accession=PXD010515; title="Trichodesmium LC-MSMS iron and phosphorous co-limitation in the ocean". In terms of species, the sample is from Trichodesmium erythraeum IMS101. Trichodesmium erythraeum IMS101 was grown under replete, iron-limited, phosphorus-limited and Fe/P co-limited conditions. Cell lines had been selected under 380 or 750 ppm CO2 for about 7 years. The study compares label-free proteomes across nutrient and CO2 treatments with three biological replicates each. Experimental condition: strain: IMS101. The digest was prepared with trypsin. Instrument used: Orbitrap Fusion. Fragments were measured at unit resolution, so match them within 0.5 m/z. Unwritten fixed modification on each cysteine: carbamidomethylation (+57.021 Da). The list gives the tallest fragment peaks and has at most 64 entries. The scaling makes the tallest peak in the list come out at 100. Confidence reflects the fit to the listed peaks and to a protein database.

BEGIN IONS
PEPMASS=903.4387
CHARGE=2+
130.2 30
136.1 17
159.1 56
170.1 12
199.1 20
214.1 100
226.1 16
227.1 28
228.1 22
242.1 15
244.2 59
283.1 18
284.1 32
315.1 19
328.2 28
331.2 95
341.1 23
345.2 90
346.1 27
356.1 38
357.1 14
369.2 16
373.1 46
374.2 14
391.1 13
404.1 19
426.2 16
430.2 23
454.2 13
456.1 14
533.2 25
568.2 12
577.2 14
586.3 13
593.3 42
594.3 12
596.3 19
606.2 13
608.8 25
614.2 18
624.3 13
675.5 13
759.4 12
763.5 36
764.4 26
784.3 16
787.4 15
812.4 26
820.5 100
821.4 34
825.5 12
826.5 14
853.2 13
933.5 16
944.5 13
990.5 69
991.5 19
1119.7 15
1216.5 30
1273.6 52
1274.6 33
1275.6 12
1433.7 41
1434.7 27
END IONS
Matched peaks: {"820.5": "y8", "331.2": "y3", "345.2": "a2", "990.5": "y10", "244.2": "y2", "1273.6": "y13", "373.1": "b2", "593.3": "y5", "1433.7": "y14", "763.5": "y7", "821.4": "y8 M+1", "1274.6": "y13 M+1", "1216.5": "y12", "227.1": "y2-NH3", "1434.7": "y14 M+1", "608.8": "y12++", "533.2": "b3", "430.2": "y4", "991.5": "y10 M+1", "136.1": "immonium Y", "226.1": "y2-H2O", "933.5": "y9", "1119.7": "y11", "374.2": "b2 M+1", "594.3": "y5 M+1"}
Candidate sequences:
1. WWCGPEGLGGLYVSPK [almost certain]
Modified residues: only the fixed ones
Molecular formula: C85H120N20O22S
Calculated monoisotopic mass: 1804.8607 Da
Bonds covered: 12 of 15
Protein: Aminotransferase, class V (Tery_0185, Q119Z8)
Location: 224-239
Species: Trichodesmium erythraeum
Observed mass: 1804.863 Da